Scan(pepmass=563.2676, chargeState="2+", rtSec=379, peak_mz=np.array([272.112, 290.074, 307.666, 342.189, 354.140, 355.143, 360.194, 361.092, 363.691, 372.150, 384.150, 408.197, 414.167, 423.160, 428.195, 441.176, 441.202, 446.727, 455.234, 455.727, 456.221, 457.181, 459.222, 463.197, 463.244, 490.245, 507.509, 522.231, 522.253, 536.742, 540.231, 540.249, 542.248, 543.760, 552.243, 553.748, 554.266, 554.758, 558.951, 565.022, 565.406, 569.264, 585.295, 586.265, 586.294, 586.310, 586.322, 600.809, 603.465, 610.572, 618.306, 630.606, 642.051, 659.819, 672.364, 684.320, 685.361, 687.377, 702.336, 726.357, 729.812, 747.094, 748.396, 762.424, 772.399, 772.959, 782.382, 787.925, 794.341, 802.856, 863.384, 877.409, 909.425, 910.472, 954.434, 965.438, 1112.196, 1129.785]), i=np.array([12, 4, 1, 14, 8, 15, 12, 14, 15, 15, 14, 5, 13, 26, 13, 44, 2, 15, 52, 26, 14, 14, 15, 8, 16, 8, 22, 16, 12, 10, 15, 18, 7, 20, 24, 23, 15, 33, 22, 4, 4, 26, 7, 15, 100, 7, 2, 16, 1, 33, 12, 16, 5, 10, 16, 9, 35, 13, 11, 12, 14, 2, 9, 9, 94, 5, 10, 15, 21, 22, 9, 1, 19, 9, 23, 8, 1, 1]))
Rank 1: SEHSVPGQRE
Estimated probability: 90%
Precursor mass error: -0.4 ppm | Bond coverage: 4 of 9 | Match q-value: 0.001 | Protein: Vicilin-like (LOC101510695, A0A1S2Y087) | Observed mass: 1124.521 Da | Specificity: one end was not made by the enzyme | Residues the ladder does not order: S1-E2, P6-E10
Fragment ions: 342.189 (internal-GQR) | 354.140 (b3) | 423.160 (b4-H2O) | 441.176 (b4) | 446.727 (y8-NH3^2+) | 455.234 (y8^2+) | 522.231 (b5-H2O) | 540.249 (b5) | 554.266 (precursor-H2O^2+) | 554.758 (precursor-NH3^2+) | 569.264 (y5-NH3) | 586.294 (y5) | 685.361 (y6) | 772.399 (y7)

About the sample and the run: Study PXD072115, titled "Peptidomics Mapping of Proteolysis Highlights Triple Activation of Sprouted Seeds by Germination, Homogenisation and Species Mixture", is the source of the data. Mass spectrometer used: timsTOF Pro.